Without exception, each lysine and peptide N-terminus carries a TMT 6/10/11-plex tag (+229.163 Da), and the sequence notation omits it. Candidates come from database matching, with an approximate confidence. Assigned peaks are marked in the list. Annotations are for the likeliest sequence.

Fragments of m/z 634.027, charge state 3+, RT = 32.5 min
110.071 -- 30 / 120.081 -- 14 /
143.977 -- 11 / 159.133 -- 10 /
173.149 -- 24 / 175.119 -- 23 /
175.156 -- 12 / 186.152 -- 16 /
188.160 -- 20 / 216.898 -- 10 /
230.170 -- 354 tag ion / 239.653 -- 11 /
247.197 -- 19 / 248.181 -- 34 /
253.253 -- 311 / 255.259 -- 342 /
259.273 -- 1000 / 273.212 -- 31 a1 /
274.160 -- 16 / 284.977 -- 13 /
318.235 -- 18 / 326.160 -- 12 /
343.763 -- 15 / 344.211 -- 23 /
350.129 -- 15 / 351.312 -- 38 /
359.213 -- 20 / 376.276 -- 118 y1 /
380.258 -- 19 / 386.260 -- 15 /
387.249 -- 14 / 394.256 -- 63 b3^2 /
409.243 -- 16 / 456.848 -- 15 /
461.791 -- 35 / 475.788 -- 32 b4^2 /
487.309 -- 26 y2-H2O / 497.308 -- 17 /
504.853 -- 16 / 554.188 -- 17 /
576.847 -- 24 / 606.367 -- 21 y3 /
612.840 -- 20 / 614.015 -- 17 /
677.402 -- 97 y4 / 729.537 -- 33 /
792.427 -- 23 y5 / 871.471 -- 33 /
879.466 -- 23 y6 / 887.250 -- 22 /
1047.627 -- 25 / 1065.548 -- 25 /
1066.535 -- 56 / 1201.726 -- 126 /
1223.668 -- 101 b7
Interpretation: AKEYASDATEK, secure
Molecular formula: C75[13C]12H141N16[15N]3O27 | Cleavages seen: 7 of 10 | Source protein: Uncharacterized protein (KIW84_040763, A0A9D5AKI1) | Neutral mass: 1899.059 Da

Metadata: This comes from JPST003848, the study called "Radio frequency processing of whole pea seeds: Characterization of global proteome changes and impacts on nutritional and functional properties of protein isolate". Source species: Lathyrus oleraceus subsp. oleraceus. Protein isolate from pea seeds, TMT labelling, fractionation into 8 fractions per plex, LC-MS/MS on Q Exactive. Recorded for this sample: material: seed protein isolate. Digestion was done with trypsin. Instrument = Q Exactive.